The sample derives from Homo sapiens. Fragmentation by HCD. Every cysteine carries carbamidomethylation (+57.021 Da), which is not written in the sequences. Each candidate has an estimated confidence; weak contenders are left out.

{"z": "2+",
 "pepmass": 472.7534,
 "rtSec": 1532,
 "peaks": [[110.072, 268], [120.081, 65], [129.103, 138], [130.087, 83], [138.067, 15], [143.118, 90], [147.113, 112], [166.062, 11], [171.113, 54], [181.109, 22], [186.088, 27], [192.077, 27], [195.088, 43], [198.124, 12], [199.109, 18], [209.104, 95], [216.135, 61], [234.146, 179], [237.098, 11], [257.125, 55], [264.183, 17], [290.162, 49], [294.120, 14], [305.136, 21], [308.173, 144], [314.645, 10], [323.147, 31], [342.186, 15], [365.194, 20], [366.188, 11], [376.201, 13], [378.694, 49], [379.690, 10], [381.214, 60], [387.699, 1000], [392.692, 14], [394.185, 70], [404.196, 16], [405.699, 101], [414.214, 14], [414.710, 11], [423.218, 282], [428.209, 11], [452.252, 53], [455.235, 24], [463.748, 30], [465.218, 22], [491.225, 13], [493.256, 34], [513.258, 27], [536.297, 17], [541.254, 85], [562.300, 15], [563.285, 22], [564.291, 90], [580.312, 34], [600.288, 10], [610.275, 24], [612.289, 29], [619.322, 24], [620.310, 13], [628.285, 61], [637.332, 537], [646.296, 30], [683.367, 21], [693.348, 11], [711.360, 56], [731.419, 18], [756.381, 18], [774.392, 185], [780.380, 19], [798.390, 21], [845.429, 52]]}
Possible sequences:
- VAHGQAFSK | very high
Theoretical neutral mass: 943.4876 Da
Organism: Homo sapiens
Order taken from the database: none
Assigned peaks: imm H = 110.072; imm F = 120.081; y1-H2O = 129.103; y1-NH3 = 130.087; a2 = 143.118; y1 = 147.113; b2 = 171.113; int. AH-CO = 181.109; int. GQ = 186.088; int. HG = 195.088; int. AH = 209.104; y2-H2O = 216.135; y2 = 234.146; int. GQA = 257.125; b3-H2O = 290.162; b3 = 308.173; int. HGQ = 323.147; b4 = 365.194; y7-H2O++ = 378.694; y3 = 381.214; y7++ = 387.699; int. AHGQ = 394.185; int. GQAF = 404.196; y8-H2O++ = 414.214; y8++ = 423.218; y4 = 452.252; p-H2O++ = 463.748; b5 = 493.256; a6 = 536.297; y5-H2O = 562.300; y5-NH3 = 563.285; b6 = 564.291; y5 = 580.312; y6-H2O = 619.322; y6-NH3 = 620.310; y6 = 637.332; a7 = 683.367; b7-H2O = 693.348; b7 = 711.360; y7-H2O = 756.381; y7 = 774.392; b8-H2O = 780.380; b8 = 798.390; y8 = 845.429